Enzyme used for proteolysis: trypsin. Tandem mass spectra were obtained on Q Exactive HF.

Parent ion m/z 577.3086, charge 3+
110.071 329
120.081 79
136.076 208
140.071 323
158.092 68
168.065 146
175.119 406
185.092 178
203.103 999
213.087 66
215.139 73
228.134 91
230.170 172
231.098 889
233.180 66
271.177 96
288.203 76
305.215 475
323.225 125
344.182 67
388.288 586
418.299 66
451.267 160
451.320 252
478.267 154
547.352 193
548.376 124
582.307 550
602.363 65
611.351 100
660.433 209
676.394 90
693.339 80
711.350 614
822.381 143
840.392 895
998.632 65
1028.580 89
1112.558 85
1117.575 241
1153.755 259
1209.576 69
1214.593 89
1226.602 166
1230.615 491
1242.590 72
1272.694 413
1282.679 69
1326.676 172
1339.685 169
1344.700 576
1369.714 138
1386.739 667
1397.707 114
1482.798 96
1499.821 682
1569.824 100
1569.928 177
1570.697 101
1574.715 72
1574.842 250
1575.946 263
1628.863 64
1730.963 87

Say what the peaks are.
203.103 = a_2 | 840.392 = y_6 | 231.098 = b_2 | 1499.821 = y_9 | 1386.739 = y_8 | 711.350 = y_5 | 582.307 = y_4 | 305.215 = whole tag | 1272.694 = y_7 | 175.119 = y_1 | 660.433 = int(LNK[TMTpro]) | 136.076 = immonium Y | 547.352 = int(NK[TMTpro]) | 451.267 = y_3 | 822.381 = y_6-H2O | 1369.714 = y_8-NH3 | 271.177 = y_2-NH3 | 1482.798 = y_9-NH3 | 228.134 = int(LN) | 676.394 = int(NK[TMTpro]E) | 693.339 = y_5-H2O | 288.203 = y_2 | 158.092 = y_1-NH3 | 344.182 = b_3 | 213.087 = b_2-H2O | 1628.863 = y_10

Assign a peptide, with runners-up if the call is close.
TELNK[TMTpro]EEMYIR
Confidence in the match: 99%
Alternative assignments: none found

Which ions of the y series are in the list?
y1, y2, y3, y4, y5, y6, y7, y8, y9 and y10.

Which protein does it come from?
Dedicator of cytokinesis protein 4 (Dock4, A0A8I5ZNR8), residues 1200 to 1210.

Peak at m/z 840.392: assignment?
m/z 840.392 corresponds to y_6, i.e. the last 6 residues (EEMYIR), charge 1+.

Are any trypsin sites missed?
The enzyme failed to cut after K5, giving a count of 1.